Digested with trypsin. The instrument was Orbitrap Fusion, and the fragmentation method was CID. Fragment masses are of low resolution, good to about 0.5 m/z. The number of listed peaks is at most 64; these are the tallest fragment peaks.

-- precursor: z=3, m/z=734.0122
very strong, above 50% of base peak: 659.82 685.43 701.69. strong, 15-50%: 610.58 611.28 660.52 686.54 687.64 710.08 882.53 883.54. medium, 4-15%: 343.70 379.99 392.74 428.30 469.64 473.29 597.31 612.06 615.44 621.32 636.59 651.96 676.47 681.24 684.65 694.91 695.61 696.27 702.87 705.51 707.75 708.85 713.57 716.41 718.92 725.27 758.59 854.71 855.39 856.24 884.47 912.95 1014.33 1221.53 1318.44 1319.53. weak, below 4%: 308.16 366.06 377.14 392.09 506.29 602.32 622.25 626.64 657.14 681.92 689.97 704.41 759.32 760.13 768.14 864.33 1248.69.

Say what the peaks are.
mz,ion
377.14,y3+ +SDR
506.29,y4+ +E
621.32,y5+ +D
855.39,y7+ +PH
428.30,y7++
1221.53,y10+ +GQT(ph)
611.28,y10++
1318.44,y11+ +P
659.82,y11++
615.44,b4+
882.53,b7+ +APV
597.31,b4-H2O+
854.71,a7+
701.69,precursor-H3PO4+++
856.24,y7+ iso1
883.54,b7+ iso1
1319.53,y11+ iso1

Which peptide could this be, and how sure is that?
(tmt)-AVNTAPVPGQT(ph)PHDESDR (confident)

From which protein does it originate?
Synaptotagmin-7 (Syt7, Q9R0N7), residues 79 to 96.

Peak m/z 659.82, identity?
The peak at m/z 659.82 comes from y11++, that is, the last 11 residues (PGQTPHDESDR), charge 2+.